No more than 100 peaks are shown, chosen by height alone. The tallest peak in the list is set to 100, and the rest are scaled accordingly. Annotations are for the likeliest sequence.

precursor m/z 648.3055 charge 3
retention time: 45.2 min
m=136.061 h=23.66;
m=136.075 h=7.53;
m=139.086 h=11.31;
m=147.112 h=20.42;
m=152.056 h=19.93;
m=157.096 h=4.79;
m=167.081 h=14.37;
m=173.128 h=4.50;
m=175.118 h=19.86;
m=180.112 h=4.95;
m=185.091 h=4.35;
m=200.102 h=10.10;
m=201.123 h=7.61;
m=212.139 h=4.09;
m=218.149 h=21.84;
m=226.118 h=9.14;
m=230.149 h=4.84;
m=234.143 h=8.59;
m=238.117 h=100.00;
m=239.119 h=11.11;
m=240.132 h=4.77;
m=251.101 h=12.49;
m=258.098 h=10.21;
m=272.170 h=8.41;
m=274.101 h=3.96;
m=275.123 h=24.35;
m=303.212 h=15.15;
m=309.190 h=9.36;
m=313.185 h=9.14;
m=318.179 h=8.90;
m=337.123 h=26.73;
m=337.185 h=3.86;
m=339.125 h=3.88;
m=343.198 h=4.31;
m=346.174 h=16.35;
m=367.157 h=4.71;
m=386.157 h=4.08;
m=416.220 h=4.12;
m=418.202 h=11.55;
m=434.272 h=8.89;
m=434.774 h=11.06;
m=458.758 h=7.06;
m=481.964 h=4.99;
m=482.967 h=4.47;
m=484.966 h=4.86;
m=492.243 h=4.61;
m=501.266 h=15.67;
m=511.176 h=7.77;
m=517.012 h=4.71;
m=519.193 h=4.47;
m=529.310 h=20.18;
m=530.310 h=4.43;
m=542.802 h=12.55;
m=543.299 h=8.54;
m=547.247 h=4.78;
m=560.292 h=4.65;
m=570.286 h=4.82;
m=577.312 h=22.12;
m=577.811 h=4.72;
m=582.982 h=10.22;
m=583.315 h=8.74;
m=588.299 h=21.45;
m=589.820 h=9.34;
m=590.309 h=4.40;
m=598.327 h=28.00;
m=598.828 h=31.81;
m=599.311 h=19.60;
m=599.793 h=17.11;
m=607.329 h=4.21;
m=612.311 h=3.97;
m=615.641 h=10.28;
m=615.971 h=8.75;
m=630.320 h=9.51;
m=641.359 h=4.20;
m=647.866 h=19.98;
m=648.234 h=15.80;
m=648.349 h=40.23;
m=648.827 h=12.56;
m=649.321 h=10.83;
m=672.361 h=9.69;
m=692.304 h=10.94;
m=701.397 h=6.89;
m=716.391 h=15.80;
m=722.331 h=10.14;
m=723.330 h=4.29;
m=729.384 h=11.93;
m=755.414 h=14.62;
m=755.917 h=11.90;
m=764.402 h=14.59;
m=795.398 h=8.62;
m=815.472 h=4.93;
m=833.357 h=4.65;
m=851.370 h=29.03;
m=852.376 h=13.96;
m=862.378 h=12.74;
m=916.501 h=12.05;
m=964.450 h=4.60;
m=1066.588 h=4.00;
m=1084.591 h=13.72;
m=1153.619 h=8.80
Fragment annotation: y1 +K (147.112), y2 +A (218.149), y5 +PGE (501.266), y6 +S (588.299), y7 +K (716.391), y8 +V (815.472), y9 +T (916.501), y9 2+ (458.758), y11 +PA (1084.591), y11 2+ (542.802), b6 (692.304), y2-NH3 (201.123), y6-H2O (570.286), y11-H2O (1066.588), y12-H3PO4 (1153.619), y12-H3PO4 2+ (577.312), y13-H3PO4 2+ (641.359), y15-H3PO4 2+ (755.414), y15-H2O 2+ (795.398), b2-H3PO4 (167.081), b3-H3PO4 (238.117), b4-H3PO4 (367.157), precursor-H3PO4 3+ (615.641), internal-KSP (313.185), b3-H3PO4 M+1 (239.119), y11 2+ M+1 (543.299), y12-H3PO4 2+ M+1 (577.811), precursor-H3PO4 3+ M+1 (615.971), y15-H3PO4 2+ M+1 (755.917)
Putative IDs:
1) S(ph)PAEVKS(ph)PATVKSPGEAK - 99%
Chemical formula: C77H133N21O33P2
Monoisotopic mass: 1941.8850 Da
Error: +5.0 ppm
Matched intensity: 35%
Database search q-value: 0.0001
Source protein: Neurofilament heavy polypeptide (Nefh, P16884)
Location: 582-599
Observed mass: 1941.895 Da
Residues the ladder does not order: S1-K6, P8-A9, P14-E16

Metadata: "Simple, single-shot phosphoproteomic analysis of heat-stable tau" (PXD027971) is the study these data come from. Organisms in this study: Macaca mulatta and Rattus norvegicus. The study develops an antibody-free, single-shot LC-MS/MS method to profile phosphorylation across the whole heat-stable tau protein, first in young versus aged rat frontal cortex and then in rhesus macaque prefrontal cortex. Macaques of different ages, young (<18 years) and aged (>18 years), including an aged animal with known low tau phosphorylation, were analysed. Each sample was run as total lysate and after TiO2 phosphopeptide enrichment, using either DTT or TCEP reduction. Protein digestion was performed with trypsin. Analysis was carried out on Q Exactive.